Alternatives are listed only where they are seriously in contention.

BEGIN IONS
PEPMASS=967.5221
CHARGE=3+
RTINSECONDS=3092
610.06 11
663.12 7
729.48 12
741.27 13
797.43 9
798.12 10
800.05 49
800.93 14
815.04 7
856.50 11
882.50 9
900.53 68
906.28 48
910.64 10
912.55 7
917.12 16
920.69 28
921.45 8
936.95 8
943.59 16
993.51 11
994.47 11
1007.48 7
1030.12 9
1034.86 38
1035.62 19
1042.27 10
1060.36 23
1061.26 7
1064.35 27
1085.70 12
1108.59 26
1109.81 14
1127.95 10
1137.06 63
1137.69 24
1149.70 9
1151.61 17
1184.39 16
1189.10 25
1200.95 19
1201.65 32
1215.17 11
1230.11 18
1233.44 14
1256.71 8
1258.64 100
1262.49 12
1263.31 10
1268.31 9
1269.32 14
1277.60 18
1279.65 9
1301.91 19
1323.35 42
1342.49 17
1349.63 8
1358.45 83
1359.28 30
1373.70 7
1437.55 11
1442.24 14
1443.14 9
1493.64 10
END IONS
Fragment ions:
y15 2+	800.05
y16 2+	856.50
y19 2+	1034.86
y20 2+	1108.59
y21 2+	1137.06
y23 2+	1258.64
y24 2+	1323.35
y25 2+	1358.45
y25 3+	906.28
b10	1060.36
b17 2+	936.95
b18 2+	994.47
b24 2+	1277.60
b25 2+	1342.49
b10 M+1	1061.26
Call: AIAEDQGFEVEIRPLGFNAALQALEAK
How sure: strong
Chemical formula: C130H206N34O41
Monoisotopic mass: 2899.5080 Da
Precursor error: +12.6 ppm
Matched intensity: 43%
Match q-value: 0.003
Measured neutral mass: 2899.544 Da

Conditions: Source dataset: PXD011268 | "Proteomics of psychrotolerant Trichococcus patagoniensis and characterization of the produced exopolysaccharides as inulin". Material from Trichococcus patagoniensis was analysed. Conditions of this sample: strain: DSM 18806T; material: cells; treatment: growth at 30 °C; extract: French press lysate, in-gel tryptic digest; fraction: gel slice a. The proteins underwent trypsin digestion. The spectra come from LTQ Orbitrap, and fragmentation was by CID. MS2 resolution: low (0.5 m/z tolerance).